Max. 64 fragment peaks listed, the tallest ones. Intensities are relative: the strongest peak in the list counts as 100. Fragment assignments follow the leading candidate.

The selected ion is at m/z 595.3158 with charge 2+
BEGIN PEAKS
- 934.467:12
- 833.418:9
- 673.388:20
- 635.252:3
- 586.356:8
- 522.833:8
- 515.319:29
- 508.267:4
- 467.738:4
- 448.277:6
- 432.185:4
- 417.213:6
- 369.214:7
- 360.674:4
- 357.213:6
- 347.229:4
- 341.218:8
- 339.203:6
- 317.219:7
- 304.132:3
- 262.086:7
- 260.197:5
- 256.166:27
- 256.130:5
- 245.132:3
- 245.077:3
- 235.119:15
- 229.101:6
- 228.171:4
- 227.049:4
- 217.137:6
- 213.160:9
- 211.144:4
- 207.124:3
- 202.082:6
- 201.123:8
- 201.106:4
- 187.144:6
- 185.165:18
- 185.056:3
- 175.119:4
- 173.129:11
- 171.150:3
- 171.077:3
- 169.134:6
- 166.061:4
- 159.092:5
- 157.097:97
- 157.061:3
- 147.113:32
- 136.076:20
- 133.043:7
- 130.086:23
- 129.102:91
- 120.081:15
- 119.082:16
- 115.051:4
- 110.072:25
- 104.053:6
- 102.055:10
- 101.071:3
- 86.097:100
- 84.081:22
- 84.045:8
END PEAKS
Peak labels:
  147.113 y1 +K
  260.197 y2 +I
  317.219 y3 +G
  515.319 y5 +PT
  586.356 y6 +A
  673.388 y7 +S
  833.418 y8 +C(+57.02)
  417.213 y8(2+)
  934.467 y9 +T
  467.738 y9(2+)
  157.097 b1 +(+43.01)-L
  256.166 b2 +V
  357.213 b3 +T
  130.086 y1-17
  508.267 y10-18(2+)
  339.203 b3-18
  129.102 a1
  228.171 a2
  173.129 VT-28 internal
  201.123 VT internal
  256.130 SAP internal
  262.086 TC(+57.02) internal
  369.214 PTGI internal
  84.081 imm K-17
  86.097 imm L/I
  133.043 imm C(cam)
Proposed peptide: (+43.01)-LVTC(+57.02)SAPTGIK
Conf.: 85%
PTMs: carbamylation on the N-terminus and carbamidomethylation on C4; Molecular formula: C50H88N14O17S; Calculated mass: 1188.6173 Da; Precursor error: -0.2 ppm; Bond coverage: 9 of 10; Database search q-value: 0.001; Precursor neutral mass: 1188.617 Da

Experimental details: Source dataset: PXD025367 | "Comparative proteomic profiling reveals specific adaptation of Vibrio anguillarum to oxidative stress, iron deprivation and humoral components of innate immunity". Sample conditions: organism: Vibrio anguillarum. Digest: trypsin. The mass spectrometer used was Q Exactive, with HCD as the fragmentation method.